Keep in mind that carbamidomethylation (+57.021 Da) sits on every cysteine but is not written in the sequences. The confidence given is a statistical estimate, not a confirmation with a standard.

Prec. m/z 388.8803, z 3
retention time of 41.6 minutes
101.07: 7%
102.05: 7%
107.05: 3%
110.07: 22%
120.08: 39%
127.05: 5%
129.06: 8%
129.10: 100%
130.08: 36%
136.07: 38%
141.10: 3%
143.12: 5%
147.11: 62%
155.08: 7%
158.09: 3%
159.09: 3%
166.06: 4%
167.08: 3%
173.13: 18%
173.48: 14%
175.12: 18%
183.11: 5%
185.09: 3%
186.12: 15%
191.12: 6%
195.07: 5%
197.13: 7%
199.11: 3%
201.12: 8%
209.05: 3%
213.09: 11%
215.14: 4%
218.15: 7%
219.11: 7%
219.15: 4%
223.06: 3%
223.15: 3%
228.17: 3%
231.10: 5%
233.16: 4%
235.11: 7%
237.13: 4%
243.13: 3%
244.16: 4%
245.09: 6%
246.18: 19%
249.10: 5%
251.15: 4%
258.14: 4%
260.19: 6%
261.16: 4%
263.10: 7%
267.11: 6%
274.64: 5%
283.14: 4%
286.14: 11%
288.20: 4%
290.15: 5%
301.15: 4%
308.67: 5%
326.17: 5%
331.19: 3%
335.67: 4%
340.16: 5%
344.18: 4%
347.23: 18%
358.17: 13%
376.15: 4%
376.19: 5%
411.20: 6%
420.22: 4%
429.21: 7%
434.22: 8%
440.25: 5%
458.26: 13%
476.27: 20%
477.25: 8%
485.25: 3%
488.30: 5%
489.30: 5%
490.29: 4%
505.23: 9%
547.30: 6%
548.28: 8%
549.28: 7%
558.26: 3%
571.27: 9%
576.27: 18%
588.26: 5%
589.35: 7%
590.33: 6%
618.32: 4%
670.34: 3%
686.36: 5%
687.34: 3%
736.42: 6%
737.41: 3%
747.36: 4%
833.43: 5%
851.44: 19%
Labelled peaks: 101.07 [a2]; 102.05 [Imm-E]; 120.08 [Imm-F]; 129.06 [b2]; 129.10 [y1-H2O]; 130.08 [y1-NH3]; 147.11 [y1]; 158.09 [a3]; 228.17 [y2-H2O]; 246.18 [y2]; 301.15 [internal GKD]; 347.23 [y3]; 358.17 [internal GGKD]; 411.20 [b5-H2O]; 429.21 [b5]; 458.26 [y4-H2O]; 476.27 [y4]; 547.30 [y10++]; 548.28 [a6]; 558.26 [b6-H2O]; 576.27 [b6]; 589.35 [y5]; 736.42 [y6]; 833.43 [y7-H2O]; 851.44 [y7]
Putative peptide: AGGKDFLETVK 99%
Modifications: none
Mass error: +0.4 ppm
Cleavages seen: 9 of 10
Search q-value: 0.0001
Precursor neutral mass: 1163.619 Da
Order not fixed by the main ion series: G3-K4

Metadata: The sample comes from Labeo rohita. SDS lysis, FASP trypsin digestion, C18 tip cleanup; 1 ug peptides on Easy-nLC 1200 with Orbitrap Fusion, 120 min gradient, DDA, label-free quantification. Recorded for this sample: material: intestine tissue; treatment: vehicle (PBS injection); time: 48 hours post infection. Protease used: trypsin. Which instrument and fragmentation? Orbitrap Fusion and HCD.